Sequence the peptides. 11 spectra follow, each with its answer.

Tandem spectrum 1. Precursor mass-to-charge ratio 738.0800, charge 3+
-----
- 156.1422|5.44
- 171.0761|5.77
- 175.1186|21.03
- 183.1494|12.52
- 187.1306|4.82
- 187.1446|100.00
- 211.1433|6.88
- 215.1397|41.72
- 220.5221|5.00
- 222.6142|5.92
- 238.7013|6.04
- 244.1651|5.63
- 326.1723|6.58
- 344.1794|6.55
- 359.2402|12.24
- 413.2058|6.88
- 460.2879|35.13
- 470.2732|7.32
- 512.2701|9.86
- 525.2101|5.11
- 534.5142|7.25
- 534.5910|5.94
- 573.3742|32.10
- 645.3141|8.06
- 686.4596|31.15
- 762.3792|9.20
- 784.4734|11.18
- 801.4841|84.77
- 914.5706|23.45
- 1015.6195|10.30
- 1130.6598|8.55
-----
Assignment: TLESVDPLGGLNTIDILTAIR with an M+1 precursor (good, 85%) or anything else (speculative, 15%)
Protein match: Dynamin-1-like protein (DNM1L, O00429); Position in protein: 377-397
Peak labels: y1 +R at 175.12, y3 +AI at 359.24, y4 +T at 460.29, y5 +L at 573.37, y6 +I at 686.46, y7 +D at 801.48, y8 +I at 914.57, y9 +T at 1015.62, b2 +TL at 215.14, b3 +E at 344.18, b6 +SVD at 645.31, b3-18 at 326.17, b4-18 at 413.21, b5-18 at 512.27, a2 at 187.14, internal PL-28 at 183.15, internal PL at 211.14

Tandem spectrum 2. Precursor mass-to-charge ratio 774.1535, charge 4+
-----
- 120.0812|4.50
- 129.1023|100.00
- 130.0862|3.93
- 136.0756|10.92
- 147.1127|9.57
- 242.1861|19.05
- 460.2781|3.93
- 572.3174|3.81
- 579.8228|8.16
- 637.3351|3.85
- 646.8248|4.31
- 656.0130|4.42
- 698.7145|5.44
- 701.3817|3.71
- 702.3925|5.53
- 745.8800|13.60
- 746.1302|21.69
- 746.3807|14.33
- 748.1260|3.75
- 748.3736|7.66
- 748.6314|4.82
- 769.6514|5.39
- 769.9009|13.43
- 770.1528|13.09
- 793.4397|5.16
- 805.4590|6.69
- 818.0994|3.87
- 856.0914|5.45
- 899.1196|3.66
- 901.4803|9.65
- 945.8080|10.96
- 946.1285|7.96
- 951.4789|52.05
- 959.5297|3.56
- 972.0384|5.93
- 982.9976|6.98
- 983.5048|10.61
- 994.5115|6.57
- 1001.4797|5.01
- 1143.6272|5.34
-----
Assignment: LKGTEDELDKYSEALKDAQEKLELAEK (firm, 99%)
Error: +2.7 ppm
Peak labels: y1 +K at 147.11, y4 +LAE at 460.28, y6 +LE at 702.39, y8 +EK at 959.53, y10^2 +AQ at 579.82, y11^2 +D at 637.34, y12^2 +K at 701.38, y14^2 +AL at 793.44, y15^3 +E at 572.32, y16^2 +S at 901.48, y17^2 +Y at 983.00, y25^3 at 951.48, y26^4 +K at 745.88, b2 +LK at 242.19, b9 at 1001.48, b11^2 +KY at 646.82, y1-18 at 129.10, y1-17 at 130.09, p-18^4 at 769.65, p-17^4 at 769.90, immonium Y at 136.08, y26^4 13C at 746.13, y26^4 13C2 at 746.38, p-17^4 13C at 770.15, y17^2 13C at 983.50

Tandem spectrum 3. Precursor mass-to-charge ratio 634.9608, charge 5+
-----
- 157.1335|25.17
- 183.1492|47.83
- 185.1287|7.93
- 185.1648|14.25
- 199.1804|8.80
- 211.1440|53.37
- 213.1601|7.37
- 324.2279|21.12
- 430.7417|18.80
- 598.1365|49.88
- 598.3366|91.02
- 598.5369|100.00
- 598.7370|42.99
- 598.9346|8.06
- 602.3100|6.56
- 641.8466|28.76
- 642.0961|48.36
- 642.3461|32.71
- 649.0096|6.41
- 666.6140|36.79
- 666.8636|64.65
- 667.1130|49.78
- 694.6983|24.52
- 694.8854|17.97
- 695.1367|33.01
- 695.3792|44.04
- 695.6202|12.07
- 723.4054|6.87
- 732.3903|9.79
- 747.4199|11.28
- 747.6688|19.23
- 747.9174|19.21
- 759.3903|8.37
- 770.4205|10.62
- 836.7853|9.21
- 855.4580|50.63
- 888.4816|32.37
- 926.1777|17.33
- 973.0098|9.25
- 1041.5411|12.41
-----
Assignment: ALPLIVGAQLIHADKLGEKVEDSTMPIRR (good, 90%)
Error: +1.0 ppm; Protein match: Heterochromatin protein 1-binding protein 3 (HP1BP3, Q5SSJ5); Position in protein: 15-43
Peak labels: y7^2 at 430.74, y10^2 +VED at 602.31, y13^2 +GEK at 759.39, y17^2 at 973.01, y17^3 at 649.01, y18^2 +H at 1041.54, y18^3 at 694.70, y19^3 +I at 732.39, y23^3 at 855.46, y24^3 +V at 888.48, y25^3 +I at 926.18, y27^5 +PL at 598.14, b2 +AL at 185.13, a2 at 157.13, internal LPL at 324.23, y27^5 13C at 598.34, y27^5 13C2 at 598.54, y27^5 13C3 at 598.74

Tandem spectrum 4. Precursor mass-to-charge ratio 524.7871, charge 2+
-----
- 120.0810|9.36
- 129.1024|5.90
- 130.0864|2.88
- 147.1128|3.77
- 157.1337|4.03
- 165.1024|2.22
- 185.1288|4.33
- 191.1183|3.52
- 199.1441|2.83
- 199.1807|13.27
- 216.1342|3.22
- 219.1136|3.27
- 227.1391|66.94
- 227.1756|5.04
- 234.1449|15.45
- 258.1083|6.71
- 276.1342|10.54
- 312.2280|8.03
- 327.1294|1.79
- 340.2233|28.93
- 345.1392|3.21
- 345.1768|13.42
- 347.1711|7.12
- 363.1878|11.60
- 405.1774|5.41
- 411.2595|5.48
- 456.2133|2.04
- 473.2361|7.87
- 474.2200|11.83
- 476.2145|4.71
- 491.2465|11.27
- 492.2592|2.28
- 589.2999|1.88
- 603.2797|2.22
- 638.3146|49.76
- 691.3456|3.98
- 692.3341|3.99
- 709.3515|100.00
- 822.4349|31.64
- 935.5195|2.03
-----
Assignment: (ac)-ALLAFQESK (firm, 99%)
Error: -0.4 ppm; Protein match: C4b-binding protein beta chain (C4BPB, P20851); Position in protein: 205-213
Peak labels: y1 +K at 147.11, y2 +S at 234.14, y3 +E at 363.19, y4 +Q at 491.25, y5 +F at 638.31, y6 +A at 709.35, y7 +L at 822.43, y8 +L at 935.52, b2 +(ac)-AL at 227.14, b3 +L at 340.22, b4 +A at 411.26, y1-18 at 129.10, y1-17 at 130.09, y2-18 at 216.13, y3-18 at 345.18, y4-18 at 473.24, y4-17 at 474.22, y6-18 at 691.35, a2 at 199.14, a3 at 312.23, internal LA-28 at 157.13, internal LA at 185.13, internal AF-28 at 191.12, internal LL-28 at 199.18, internal AF at 219.11, internal LL at 227.18, internal QE at 258.11, internal FQ at 276.13, internal QES-18 at 327.13, internal QES at 345.14, internal AFQ at 347.17, internal FQE at 405.18, internal AFQE at 476.21, immonium F at 120.08

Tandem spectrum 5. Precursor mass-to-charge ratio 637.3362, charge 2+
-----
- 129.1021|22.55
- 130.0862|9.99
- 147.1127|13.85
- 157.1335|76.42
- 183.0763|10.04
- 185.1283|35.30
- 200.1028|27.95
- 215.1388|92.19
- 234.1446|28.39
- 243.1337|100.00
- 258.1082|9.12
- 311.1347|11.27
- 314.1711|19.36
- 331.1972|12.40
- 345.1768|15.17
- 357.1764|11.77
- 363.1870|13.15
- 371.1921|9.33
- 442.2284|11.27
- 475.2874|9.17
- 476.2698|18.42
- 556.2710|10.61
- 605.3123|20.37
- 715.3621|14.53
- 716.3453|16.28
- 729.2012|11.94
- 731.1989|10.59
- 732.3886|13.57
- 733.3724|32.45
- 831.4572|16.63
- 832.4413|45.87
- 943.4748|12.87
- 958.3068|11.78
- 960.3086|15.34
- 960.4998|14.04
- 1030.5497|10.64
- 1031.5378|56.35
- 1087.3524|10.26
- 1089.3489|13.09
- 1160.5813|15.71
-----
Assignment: LEAQVQELQ(deam)SK (firm, 99%)
Error: +1.3 ppm; Protein match: Myosin-11 (MYH11, P35749); Position in protein: 1257-1267
Peak labels: y1 +K at 147.11, y2 +S at 234.14, y3 +Q(deam) at 363.19, y4 +L at 476.27, y5 +E at 605.31, y6 +Q at 733.37, y7 +V at 832.44, y8 +Q at 960.50, y9 +A at 1031.54, y10 +E at 1160.58, b2 +LE at 243.13, b3 +A at 314.17, b4 +Q at 442.23, y1-18 at 129.10, y1-17 at 130.09, y3-18 at 345.18, y6-18 at 715.36, y6-17 at 716.35, y8-17 at 943.47, a2 at 215.14, internal AQ at 200.10, internal QE at 258.11, internal VQE at 357.18, internal QEL at 371.19

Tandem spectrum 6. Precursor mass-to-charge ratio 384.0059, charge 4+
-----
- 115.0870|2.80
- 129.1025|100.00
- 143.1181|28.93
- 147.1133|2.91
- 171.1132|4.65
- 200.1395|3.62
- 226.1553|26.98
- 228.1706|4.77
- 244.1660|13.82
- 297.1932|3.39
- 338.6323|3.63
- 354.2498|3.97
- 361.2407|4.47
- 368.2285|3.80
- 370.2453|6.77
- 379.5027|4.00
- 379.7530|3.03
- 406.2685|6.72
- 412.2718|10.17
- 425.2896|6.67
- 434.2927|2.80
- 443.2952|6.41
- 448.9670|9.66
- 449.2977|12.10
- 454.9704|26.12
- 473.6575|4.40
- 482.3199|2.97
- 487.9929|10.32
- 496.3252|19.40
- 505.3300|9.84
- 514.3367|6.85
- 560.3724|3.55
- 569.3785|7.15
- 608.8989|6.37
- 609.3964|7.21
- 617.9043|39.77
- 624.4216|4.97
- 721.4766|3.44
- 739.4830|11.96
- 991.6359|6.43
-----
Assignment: AVKPKAAKPKAAKPK (firm, 99%)
Error: +1.2 ppm; Protein match: Histone H1.5 (H1-5, P16401); Position in protein: 195-209
Peak labels: y1 +K at 147.11, y2 +P at 244.17, y4 +AK at 443.30, y5 +A at 514.34, y7 +PK at 739.48, y7^2 at 370.25, y8^2 +K at 434.29, y10^2 +AA at 505.33, y11^2 +K at 569.38, y12^2 +P at 617.90, y12^3 at 412.27, y13^3 +K at 454.97, y14^3 +V at 487.99, b2 +AV at 171.11, y1-18 at 129.10, y2-18 at 226.16, y3-18 at 354.25, y4-18 at 425.29, y12-17^2 at 609.40, a2 at 143.12, p-18^4 at 379.50, p-17^4 at 379.75, internal KA at 200.14, internal VK at 228.17, internal PKA at 297.19, internal PKAA at 368.23, internal PKAAK at 496.33

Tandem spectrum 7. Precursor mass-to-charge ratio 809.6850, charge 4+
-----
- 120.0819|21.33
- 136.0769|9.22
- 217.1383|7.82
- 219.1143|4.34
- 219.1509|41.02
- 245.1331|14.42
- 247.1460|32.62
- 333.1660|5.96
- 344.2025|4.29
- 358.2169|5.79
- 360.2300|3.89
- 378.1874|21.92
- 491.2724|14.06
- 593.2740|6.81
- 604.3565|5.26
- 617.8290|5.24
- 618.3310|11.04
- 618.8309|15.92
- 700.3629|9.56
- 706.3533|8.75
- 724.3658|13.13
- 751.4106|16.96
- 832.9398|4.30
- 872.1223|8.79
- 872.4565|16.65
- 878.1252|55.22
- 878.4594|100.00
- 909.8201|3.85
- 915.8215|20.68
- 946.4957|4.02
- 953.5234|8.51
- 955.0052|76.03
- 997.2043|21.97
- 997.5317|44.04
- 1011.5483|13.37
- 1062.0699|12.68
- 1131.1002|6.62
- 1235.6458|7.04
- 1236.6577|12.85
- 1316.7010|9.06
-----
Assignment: FVMLLPSSTHTIPFYPNPLHPRPFPSSR (good, 90%)
Error: +9.5 ppm; Protein match: F-box only protein 7 (FBXO7, Q9Y3I1); Position in protein: 411-438
Peak labels: y13^2 at 751.41, y14^2 +Y at 832.94, y16^2 +PF at 955.01, y17^2 +I at 1011.55, y18^2 +T at 1062.07, y23^3 at 878.13, y24^3 +L at 915.82, y25^3 +L at 953.52, y26^3 +M at 997.20, b2 +FV at 247.15, b3 +M at 378.19, b4 +L at 491.27, b5 +L at 604.36, y16-17^2 at 946.50, a2 at 219.15, internal ML-28 at 217.14, internal ML at 245.13, internal VML at 344.20, internal MLL at 358.22, immonium F at 120.08, immonium Y at 136.08, y23^3 13C at 878.46, y26^3 13C at 997.53

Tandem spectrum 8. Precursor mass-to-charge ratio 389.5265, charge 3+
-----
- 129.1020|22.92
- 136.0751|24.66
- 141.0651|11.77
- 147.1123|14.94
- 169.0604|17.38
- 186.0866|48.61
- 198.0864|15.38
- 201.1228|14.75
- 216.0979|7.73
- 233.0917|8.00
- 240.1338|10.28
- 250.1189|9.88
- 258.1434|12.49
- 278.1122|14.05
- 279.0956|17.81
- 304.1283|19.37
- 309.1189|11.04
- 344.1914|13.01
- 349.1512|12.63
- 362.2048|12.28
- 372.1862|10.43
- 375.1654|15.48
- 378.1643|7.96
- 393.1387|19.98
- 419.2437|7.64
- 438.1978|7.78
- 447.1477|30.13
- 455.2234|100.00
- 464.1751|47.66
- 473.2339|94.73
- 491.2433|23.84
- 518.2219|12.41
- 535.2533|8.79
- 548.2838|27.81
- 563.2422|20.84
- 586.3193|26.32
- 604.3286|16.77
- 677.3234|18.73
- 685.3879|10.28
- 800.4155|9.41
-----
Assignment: ANYDVLESQK (firm, 99%)
Error: -3.3 ppm; Protein match: 26S proteasome non-ATPase regulatory subunit 9 (PSMD9, O00233); Position in protein: 39-48
Peak labels: y1 +K at 147.11, y3 +SQ at 362.20, y4 +E at 491.24, y5 +L at 604.33, b2 +AN at 186.09, b3 +Y at 349.15, b4 +D at 464.18, b5 +V at 563.24, y1-18 at 129.10, y2-17 at 258.14, y3-18 at 344.19, y4-18 at 473.23, y5-18 at 586.32, y6-18 at 685.39, y7-18 at 800.42, b2-17 at 169.06, b4-17 at 447.15, a5 at 535.25, internal SQ-18 at 198.09, internal SQ at 216.10, internal NY-28 at 250.12, internal NY at 278.11, internal YD at 279.10, internal YDV at 378.16, internal NYD at 393.14, immonium Y at 136.08

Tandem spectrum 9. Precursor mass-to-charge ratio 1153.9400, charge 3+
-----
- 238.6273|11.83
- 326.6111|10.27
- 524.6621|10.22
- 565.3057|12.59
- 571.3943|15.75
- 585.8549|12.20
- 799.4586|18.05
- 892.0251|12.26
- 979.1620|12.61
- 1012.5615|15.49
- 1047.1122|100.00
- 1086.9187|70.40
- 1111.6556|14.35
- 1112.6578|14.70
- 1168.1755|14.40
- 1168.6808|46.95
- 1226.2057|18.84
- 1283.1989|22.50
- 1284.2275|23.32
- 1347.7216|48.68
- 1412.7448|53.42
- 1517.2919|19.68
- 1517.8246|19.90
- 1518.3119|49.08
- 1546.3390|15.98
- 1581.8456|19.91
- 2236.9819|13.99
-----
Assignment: EAPAGPLEEDDLEPLTLAPAPAPRPPQ(deam)DLIGLR (good, 90%)
Error: +1.4 ppm; Protein match: Symplekin (SYMPK, Q92797); Position in protein: 1110-1142
Peak labels: y5 at 571.39, y17^2 at 892.03, y22^2 at 1168.68, y23^2 +D at 1226.21, y26^2 +EED at 1412.74, y28^2 +PL at 1517.82, y29^2 +G at 1546.34, y30^2 +A at 1581.85, internal PAGPLE at 565.31

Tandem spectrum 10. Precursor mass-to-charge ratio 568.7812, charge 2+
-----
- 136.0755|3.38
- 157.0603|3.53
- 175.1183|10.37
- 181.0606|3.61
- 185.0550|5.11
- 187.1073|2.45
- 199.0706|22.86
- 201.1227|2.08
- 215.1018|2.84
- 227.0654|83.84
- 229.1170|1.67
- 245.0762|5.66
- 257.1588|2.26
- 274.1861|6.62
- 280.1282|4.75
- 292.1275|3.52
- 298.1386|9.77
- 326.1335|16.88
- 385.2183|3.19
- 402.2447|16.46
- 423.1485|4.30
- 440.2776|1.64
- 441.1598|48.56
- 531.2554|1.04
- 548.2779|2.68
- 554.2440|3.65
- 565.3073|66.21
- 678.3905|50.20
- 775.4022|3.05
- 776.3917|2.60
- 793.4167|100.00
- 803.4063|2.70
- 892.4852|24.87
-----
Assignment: (ac)-SDVDLYQVR (firm, 99%)
Error: -2.7 ppm; Protein match: 26S proteasome non-ATPase regulatory subunit 9 (PSMD9, O00233); Position in protein: 65-73
Peak labels: y1 +R at 175.12, y2 +V at 274.19, y3 +Q at 402.24, y4 +Y at 565.31, y5 +L at 678.39, y6 +D at 793.42, y7 +V at 892.49, b2 +(ac)-SD at 245.08, y2-17 at 257.16, y3-17 at 385.22, y4-17 at 548.28, y6-18 at 775.40, y6-17 at 776.39, b2-18 at 227.07, b3-18 at 326.13, b4-18 at 441.16, b5-18 at 554.24, internal DV-28 at 187.11, internal DL-28 at 201.12, internal DV at 215.10, internal DL at 229.12, internal YQ at 292.13, immonium Y at 136.08

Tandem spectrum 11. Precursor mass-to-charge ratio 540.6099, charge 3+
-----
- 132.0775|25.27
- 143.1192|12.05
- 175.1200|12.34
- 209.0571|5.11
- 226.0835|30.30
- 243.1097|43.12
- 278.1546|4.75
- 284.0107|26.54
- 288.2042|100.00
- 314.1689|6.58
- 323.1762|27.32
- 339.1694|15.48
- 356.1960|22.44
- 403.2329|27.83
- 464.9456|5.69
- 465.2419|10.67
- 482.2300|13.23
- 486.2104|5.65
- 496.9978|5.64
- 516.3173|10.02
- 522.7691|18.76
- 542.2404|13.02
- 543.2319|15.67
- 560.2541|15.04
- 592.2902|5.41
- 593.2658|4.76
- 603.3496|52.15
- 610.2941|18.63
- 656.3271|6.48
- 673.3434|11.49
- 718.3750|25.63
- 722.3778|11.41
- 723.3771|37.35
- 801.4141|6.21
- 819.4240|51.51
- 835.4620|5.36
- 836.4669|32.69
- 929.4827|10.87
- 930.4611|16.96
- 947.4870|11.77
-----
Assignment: QNLM(ox)GIQTDSIDLR (firm, 99%)
Error: +5.8 ppm; Protein match: PIH1 domain-containing protein 2 (PIH1D2, Q8WWB5); Position in protein: 164-177
Peak labels: y1 +R at 175.12, y2 +L at 288.20, y3 +D at 403.23, y4 +I at 516.32, y5 +S at 603.35, y6 +D at 718.38, y7 +T at 819.42, y8 +Q at 947.49, b2 +QN at 243.11, b3 +L at 356.20, b5 +M(ox)G at 560.25, b6 +I at 673.34, y7-18 at 801.41, y8-18 at 929.48, y8-17 at 930.46, y8-18^2 at 465.24, b2-17 at 226.08, b3-17 at 339.17, b4-17 at 486.21, b5-18 at 542.24, b5-17 at 543.23

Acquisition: Sample species: Homo sapiens. The digestion used trypsin. The experiment used HCD for fragmentation.